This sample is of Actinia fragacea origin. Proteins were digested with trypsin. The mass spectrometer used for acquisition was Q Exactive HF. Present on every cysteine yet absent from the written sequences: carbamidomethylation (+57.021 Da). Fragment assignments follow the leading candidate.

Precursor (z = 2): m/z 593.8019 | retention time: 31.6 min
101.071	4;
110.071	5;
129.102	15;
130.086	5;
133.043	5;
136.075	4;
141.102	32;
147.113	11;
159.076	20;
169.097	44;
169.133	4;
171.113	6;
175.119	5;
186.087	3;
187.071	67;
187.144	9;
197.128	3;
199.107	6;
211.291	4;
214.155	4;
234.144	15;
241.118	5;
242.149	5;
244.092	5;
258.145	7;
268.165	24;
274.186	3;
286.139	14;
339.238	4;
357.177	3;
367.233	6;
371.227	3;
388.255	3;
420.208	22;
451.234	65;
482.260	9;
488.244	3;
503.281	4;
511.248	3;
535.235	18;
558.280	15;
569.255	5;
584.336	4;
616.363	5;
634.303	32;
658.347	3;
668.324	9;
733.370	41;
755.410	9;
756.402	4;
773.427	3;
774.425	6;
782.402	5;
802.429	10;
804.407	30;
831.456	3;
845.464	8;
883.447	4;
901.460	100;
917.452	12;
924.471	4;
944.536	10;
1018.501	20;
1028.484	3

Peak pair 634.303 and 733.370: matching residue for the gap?
The difference is 99.067, which corresponds to valine (V), residue mass 99.068.

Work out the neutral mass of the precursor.
A neutral mass of 1185.589 Da follows from (m/z − 1.00728) × 2.

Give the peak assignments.
129.102 [y1-H2O], 130.086 [y1-NH3], 141.102 [int PA-CO], 147.113 [y1], 159.076 [a2], 169.097 [int PA], 169.133 [int VP-CO], 171.113 [int AV], 187.071 [b2], 197.128 [int VP], 234.144 [y2], 258.145 [a3], 268.165 [int AVP], 286.139 [b3], 367.233 [int VPAV], 420.208 [y4], 451.234 [y9++], 482.260 [int PAVVD], 535.235 [y5], 634.303 [y6], 733.370 [y7], 804.407 [y8], 883.447 [y9-H2O], 901.460 [y9]

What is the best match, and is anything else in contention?
#1 DAVPAVVDGESK [high, 99%]

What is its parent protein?
Failed axon connections homolog (LOC116292858, A0A6P8HM51, Actinia tenebrosa), residues 44 to 55.